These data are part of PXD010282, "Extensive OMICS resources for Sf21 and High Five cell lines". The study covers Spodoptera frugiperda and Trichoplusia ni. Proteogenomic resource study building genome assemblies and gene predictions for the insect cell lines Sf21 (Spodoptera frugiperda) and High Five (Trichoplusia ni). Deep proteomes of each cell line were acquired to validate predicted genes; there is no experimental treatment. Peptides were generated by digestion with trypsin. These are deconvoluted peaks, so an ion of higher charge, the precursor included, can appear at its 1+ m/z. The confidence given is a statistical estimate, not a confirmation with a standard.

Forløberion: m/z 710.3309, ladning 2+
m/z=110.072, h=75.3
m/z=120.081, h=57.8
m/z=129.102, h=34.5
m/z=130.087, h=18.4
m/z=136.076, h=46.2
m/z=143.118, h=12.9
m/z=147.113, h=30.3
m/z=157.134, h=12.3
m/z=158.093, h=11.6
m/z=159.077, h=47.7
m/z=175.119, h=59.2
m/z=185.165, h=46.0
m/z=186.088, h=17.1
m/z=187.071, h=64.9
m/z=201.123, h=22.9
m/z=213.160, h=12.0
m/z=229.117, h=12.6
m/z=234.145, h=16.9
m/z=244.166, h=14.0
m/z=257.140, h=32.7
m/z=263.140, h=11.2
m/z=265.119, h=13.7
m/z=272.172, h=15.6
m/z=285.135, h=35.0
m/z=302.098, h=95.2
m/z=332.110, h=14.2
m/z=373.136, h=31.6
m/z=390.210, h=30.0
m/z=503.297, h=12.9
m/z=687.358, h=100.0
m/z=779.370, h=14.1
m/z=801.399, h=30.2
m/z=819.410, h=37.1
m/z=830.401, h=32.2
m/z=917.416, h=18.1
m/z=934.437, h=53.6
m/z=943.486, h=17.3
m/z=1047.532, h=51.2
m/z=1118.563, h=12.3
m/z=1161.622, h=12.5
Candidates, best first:
#1 DADALDNW[Oxidation]ITNR | 0.75
Neutral mass: 1418.647 Da
Fragment annotation: {"y5-H2O": 687.358, "b3": 302.098, "b2": 187.071, "y1": 175.119, "y7": 934.437, "y8": 1047.532, "a2": 159.077, "y6": 819.410, "b4": 373.136, "y6-H2O": 801.399, "y3": 390.210, "int LD-CO": 201.123, "y7-NH3": 917.416, "y4": 503.297, "int LD": 229.117, "y9": 1118.563, "y1-NH3": 158.093}